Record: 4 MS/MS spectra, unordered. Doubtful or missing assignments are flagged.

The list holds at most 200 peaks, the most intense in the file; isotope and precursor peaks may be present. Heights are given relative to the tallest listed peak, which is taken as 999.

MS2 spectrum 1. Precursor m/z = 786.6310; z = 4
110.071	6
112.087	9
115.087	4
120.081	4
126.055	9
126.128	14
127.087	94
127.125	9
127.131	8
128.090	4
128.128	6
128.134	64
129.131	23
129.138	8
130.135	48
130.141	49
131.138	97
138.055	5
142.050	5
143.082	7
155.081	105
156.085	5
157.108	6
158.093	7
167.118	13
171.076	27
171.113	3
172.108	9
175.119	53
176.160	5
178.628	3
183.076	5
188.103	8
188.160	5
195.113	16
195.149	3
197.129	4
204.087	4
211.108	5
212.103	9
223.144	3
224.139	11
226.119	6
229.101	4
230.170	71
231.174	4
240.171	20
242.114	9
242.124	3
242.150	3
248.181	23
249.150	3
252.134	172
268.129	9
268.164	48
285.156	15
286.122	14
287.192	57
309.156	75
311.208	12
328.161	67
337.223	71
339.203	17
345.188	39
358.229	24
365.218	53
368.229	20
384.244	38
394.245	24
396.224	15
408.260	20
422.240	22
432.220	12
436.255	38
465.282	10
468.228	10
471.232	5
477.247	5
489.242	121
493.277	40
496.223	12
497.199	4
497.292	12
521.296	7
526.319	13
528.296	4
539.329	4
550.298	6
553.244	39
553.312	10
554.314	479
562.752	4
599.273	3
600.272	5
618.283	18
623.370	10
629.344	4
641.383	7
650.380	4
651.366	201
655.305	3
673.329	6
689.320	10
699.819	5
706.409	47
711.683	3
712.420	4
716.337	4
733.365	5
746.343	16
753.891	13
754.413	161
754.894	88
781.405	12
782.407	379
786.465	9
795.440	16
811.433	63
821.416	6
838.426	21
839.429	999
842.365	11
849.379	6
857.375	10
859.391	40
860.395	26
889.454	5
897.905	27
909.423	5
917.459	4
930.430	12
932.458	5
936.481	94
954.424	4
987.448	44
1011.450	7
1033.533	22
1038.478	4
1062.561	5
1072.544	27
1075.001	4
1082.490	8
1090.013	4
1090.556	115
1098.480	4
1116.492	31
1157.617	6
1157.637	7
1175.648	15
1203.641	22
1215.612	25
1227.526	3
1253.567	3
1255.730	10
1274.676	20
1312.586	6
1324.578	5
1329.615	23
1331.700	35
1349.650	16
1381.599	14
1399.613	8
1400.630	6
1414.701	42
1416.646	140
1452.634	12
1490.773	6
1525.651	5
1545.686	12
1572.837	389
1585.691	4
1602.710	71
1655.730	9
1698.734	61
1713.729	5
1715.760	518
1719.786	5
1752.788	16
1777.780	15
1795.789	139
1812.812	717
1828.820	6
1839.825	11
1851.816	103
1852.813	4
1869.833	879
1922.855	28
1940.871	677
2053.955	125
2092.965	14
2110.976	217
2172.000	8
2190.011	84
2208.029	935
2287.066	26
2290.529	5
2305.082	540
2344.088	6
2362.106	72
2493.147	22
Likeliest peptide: [+229.1629]-GPP[+15.9949]GPMGPPGLAGPP[+15.9949]GESGREGAP[+15.9949]GAEGSP[+15.9949]GR (75%)
Measured neutral mass: 3142.495 Da
Fragment matches:
112.087 immonium R-NH3
126.128 reporter
127.087 int. GP-CO
127.125 reporter
127.131 reporter
128.090 int. GP-CO isotope
128.128 reporter
128.134 reporter
129.131 reporter
129.138 reporter
130.135 reporter
130.141 reporter
131.138 reporter
143.082 int. P[+15.9949]G-CO
155.081 int. GP
156.085 int. GP isotope
157.108 y1-H2O
158.093 y1-NH3
167.118 int. PP-CO
171.076 int. P[+15.9949]G
171.113 int. GL
175.119 y1
195.113 int. PP
211.108 int. PP[+15.9949]
226.119 int. AGP
229.101 int. PM
230.170 cleaved tag
231.174 cleaved tag isotope
242.114 int. GAP[+15.9949]
242.150 int. GLA
252.134 int. GPP
268.129 int. PP[+15.9949]G
268.164 int. PGL
286.122 int. GPM
287.192 b1
309.156 int. GPPG
328.161 y3-NH3
339.203 int. PGLA
345.188 y3
365.218 int. PPGL
384.244 b2
396.224 int. PGLAG
432.220 y4
436.255 int. PPGLA
471.232 y5-H2O
489.242 y5
493.277 int. PPGLAG
496.223 int. PP[+15.9949]GPM
497.292 b3
526.319 a4
553.244 int. PP[+15.9949]GPMG
554.314 b4
600.272 y6-H2O
618.283 y6
623.370 a5
651.366 b5
689.320 y7
699.819 y15-H2O^2+
746.343 y8
754.413 a6
782.407 b6
811.433 a7
821.416 b7-H2O
839.429 b7
842.365 y9-NH3
849.379 y18-H2O^2+
859.391 y9
860.395 y9 isotope
897.905 y19-H2O^2+
930.430 y10
936.481 b8
987.448 y11
1033.533 b9
1062.561 a10
1072.544 b10-H2O
1090.556 b10
1098.480 y12-H2O
1116.492 y12
1175.648 a11
1203.641 b11
1274.676 b12
1312.586 y14-NH3
1329.615 y14
1331.700 b13
1399.613 y15-NH3
1416.646 y15
1545.686 y16
1585.691 y17-NH3
1602.710 y17
1698.734 y18-NH3
1715.760 y18
1795.789 y19-NH3
1812.812 y19
1851.816 y20-H2O
1852.813 y20-H2O isotope
1869.833 y20
1922.855 y21-H2O
1940.871 y21
2053.955 y22
2092.965 y23-H2O
2110.976 y23
2190.011 y24-H2O
2208.029 y24
2287.066 y25-H2O
2305.082 y25
2344.088 y26-H2O
2362.106 y26
2493.147 y27

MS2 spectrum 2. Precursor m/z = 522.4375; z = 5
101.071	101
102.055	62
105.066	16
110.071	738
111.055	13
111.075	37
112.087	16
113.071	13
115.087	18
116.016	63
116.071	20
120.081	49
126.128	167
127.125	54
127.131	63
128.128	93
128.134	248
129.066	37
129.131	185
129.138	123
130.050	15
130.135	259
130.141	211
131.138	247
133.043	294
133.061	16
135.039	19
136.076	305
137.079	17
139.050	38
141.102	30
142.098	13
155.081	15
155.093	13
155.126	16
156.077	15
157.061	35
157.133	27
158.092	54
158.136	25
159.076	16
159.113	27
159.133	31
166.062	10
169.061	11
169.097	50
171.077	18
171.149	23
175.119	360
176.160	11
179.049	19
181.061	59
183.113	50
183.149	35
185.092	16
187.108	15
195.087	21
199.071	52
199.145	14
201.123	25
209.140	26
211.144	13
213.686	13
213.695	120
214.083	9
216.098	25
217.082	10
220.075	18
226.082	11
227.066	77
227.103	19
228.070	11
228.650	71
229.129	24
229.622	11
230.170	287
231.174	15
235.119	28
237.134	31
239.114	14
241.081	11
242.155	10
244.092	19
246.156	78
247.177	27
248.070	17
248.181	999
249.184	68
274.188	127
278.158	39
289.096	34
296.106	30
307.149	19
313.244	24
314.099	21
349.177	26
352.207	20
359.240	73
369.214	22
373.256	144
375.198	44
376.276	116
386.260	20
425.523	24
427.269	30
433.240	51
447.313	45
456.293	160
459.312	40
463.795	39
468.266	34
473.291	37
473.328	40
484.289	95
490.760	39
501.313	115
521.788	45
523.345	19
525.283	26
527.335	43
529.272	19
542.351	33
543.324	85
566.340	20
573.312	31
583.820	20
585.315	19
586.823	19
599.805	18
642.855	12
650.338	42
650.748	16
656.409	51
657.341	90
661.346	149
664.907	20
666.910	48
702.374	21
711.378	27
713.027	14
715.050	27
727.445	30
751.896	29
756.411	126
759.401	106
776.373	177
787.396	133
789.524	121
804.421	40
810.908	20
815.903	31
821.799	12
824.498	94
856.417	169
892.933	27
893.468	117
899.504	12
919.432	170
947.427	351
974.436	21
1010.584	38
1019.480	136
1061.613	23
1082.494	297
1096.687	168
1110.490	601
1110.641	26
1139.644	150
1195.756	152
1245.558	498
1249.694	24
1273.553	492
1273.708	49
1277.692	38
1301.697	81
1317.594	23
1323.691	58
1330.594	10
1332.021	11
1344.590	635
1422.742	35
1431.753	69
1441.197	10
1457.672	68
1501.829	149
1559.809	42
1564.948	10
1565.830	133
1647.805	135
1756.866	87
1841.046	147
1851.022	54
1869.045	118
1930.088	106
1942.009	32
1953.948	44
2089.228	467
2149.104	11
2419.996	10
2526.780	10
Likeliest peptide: HRDLAGHC[+57.0215]YYALC[+57.0215]SQDC[+57.0215]QVVR (99%)
Mods: carbamidomethylation on C8, carbamidomethylation on C13 and carbamidomethylation on C17; Backbone bonds with an ion: 13 of 20; Species: Homo sapiens; Measured neutral mass: 2607.151 Da; Order not shown by the fragments: H1-G6, C13-Q15
Fragment matches:
101.071 immonium Q
110.071 immonium H
111.075 immonium H isotope
112.087 immonium R-NH3
126.128 reporter
127.125 reporter
127.131 reporter
128.128 reporter
128.134 reporter
129.131 reporter
129.138 reporter
130.135 reporter
130.141 reporter
131.138 reporter
133.043 immonium C(cam)
136.076 immonium Y
137.079 immonium Y isotope
158.092 y1-NH3
175.119 y1
274.188 y2
373.256 y3
484.289 y4-NH3
501.313 y4
650.338 b6
661.346 y5
759.401 a7
776.373 y6
787.396 b7
919.432 a8
947.427 b8
974.436 y8-NH3
1082.494 a9
1110.490 b9
1245.558 a10
1273.553 b10
1317.594 y11-H2O
1344.590 b11
1457.672 b12

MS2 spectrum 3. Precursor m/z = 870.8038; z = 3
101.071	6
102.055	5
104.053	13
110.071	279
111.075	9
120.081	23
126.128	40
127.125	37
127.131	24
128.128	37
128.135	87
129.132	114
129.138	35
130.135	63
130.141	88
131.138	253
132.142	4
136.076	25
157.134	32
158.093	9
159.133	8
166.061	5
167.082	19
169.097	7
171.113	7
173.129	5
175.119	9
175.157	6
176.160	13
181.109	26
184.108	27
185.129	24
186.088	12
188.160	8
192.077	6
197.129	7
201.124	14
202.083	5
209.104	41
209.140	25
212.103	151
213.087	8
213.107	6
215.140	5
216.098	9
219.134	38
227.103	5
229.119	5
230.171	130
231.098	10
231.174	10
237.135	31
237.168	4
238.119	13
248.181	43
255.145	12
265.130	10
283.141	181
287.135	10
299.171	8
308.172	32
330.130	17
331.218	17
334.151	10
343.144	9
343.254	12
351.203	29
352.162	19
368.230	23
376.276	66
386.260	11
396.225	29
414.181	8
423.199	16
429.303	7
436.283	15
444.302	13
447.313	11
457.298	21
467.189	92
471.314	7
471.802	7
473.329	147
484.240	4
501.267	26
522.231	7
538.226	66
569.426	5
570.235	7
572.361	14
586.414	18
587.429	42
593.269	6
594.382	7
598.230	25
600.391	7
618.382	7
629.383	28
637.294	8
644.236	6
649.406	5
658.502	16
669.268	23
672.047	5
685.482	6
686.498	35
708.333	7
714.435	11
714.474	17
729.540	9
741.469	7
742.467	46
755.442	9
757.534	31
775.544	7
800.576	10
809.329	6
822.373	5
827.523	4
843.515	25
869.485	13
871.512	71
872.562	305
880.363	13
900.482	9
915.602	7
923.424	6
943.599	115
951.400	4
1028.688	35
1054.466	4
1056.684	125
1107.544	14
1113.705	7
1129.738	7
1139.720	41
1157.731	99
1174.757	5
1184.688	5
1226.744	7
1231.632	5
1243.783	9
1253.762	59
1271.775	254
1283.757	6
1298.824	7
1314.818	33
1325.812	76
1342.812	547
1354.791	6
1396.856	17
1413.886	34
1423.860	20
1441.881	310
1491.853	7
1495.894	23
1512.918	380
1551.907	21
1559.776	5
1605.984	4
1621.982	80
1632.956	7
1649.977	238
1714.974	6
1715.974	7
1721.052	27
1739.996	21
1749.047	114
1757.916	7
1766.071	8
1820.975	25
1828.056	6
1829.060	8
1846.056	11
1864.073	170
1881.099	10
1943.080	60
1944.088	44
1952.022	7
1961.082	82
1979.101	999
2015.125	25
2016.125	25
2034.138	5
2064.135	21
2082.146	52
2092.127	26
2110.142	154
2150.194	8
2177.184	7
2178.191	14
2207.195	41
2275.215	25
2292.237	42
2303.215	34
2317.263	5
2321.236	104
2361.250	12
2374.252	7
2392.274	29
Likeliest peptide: [+229.1629]-K[+229.1629]VADALTNAVAHVDDMPNALS (99%)
Mods: a TMT 6/10/11-plex tag on the N-terminus and a TMT 6/10/11-plex tag on K1; Backbone bonds with an ion: 19 of 20; Species: Homo sapiens; Measured neutral mass: 2609.390 Da; Order not shown by the fragments: L20-S21
Fragment matches:
104.053 immonium M
110.071 immonium H
111.075 immonium H isotope
126.128 reporter
127.125 reporter
127.131 reporter
128.128 reporter
128.135 reporter
129.132 reporter
129.138 reporter
130.135 reporter
130.141 reporter
131.138 reporter
132.142 reporter isotope
157.134 int. AL-CO
158.093 int. NA-CO
171.113 int. VA
181.109 int. AH-CO
184.108 int. PN-CO
185.129 int. AL
186.088 int. NA
197.129 int. LT-H2O
201.124 y2-H2O
209.104 int. AH
209.140 int. HV-CO
212.103 int. PN
213.107 int. PN isotope
215.140 int. LT
216.098 int. TN
219.134 y2
230.171 cleaved tag
231.174 cleaved tag isotope
237.135 int. HV
283.141 int. PNA
287.135 int. TNA
299.171 int. NAL
308.172 int. VAH
330.130 int. VDD
343.144 int. MPN
352.162 int. HVD
396.225 int. PNAL
414.181 int. MPNA
423.199 int. AHVD
467.189 int. HVDD
484.240 y5-NH3
501.267 y5
587.429 b1
658.502 a2
686.498 b2
729.540 a3
757.534 b3
872.562 b4
915.602 a5
943.599 b5
1028.688 a6
1056.684 b6
1129.738 a7
1139.720 b7-H2O
1157.731 b7
1243.783 a8
1253.762 b8-H2O
1271.775 b8
1314.818 a9
1342.812 b9
1413.886 a10
1423.860 b10-H2O
1441.881 b10
1495.894 b11-NH3
1512.918 b11
1621.982 a12
1632.956 b12-NH3
1649.977 b12
1721.052 a13
1749.047 b13
1846.056 b14-H2O
1864.073 b14
1961.082 b15-H2O
1979.101 b15
2082.146 a16
2092.127 b16-H2O
2110.142 b16
2207.195 b17
2303.215 b18-H2O
2321.236 b18
2374.252 b19-H2O
2392.274 b19

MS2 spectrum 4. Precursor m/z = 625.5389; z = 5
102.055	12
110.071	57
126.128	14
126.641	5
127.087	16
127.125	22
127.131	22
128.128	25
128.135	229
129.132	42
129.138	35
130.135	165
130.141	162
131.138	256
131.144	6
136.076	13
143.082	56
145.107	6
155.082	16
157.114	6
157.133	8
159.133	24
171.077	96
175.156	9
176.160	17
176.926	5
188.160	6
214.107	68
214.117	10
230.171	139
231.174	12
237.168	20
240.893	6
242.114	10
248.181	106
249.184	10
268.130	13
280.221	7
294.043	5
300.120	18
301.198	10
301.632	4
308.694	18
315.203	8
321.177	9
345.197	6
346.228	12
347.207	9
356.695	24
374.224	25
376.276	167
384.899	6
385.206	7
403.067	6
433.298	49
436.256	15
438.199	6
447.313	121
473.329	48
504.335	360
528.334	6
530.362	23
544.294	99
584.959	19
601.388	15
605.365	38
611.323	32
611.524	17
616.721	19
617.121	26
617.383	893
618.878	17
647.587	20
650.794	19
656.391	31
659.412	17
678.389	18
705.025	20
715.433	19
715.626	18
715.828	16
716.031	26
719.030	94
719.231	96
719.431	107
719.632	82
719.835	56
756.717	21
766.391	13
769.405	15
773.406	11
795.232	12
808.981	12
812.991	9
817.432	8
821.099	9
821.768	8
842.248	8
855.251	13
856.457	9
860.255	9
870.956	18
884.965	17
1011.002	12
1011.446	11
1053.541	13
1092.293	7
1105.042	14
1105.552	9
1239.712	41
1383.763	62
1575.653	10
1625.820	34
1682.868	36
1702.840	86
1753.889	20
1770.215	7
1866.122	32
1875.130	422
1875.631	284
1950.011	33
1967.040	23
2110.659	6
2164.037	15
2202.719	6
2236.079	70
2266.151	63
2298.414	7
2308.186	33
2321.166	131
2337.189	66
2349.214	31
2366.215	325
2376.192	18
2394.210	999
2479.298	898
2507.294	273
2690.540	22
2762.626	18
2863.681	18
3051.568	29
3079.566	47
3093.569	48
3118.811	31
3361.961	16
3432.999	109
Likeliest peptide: [+229.1629]-GSP[+15.9949]GPAGP[+15.9949]K[+229.1629]GSP[+15.9949]GEAGRP[+15.9949]GEAGLP[+15.9949]GAK[+229.1629] (70%)
Measured neutral mass: 3122.658 Da
Fragment matches:
102.055 immonium E
126.128 reporter
127.087 int. GP-CO
127.125 reporter
127.131 reporter
128.128 reporter
128.135 reporter
129.132 reporter
129.138 reporter
130.135 reporter
130.141 reporter
131.138 reporter
131.144 reporter
143.082 int. P[+15.9949]G-CO
155.082 int. GP
171.077 int. P[+15.9949]G
230.171 cleaved tag
231.174 cleaved tag isotope
242.114 int. AGP[+15.9949]
268.130 int. P[+15.9949]GP
300.120 int. P[+15.9949]GE
346.228 a2
374.224 b2
376.276 y1
447.313 y2
504.335 y3
528.334 int. GP[+15.9949]K[+229.1629]
544.294 b4
617.383 y4
769.405 b7
870.956 y16^2+
1239.712 b9
1383.763 b11
1682.868 b14
1950.011 b17-NH3
1967.040 b17
2266.151 b20
2337.189 b21
2366.215 a22
2376.192 b22-H2O
2394.210 b22
2479.298 a23
2507.294 b23

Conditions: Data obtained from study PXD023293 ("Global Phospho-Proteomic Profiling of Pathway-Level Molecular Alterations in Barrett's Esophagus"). Sample from Homo sapiens. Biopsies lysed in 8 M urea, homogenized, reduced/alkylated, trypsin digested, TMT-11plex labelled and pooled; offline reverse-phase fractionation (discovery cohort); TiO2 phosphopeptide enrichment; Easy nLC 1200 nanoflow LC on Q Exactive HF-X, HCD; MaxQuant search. The digest was prepared with trypsin. The instrument was Q Exactive HF-X. These are deconvoluted peaks, so an ion of higher charge, the precursor included, can appear at its 1+ m/z.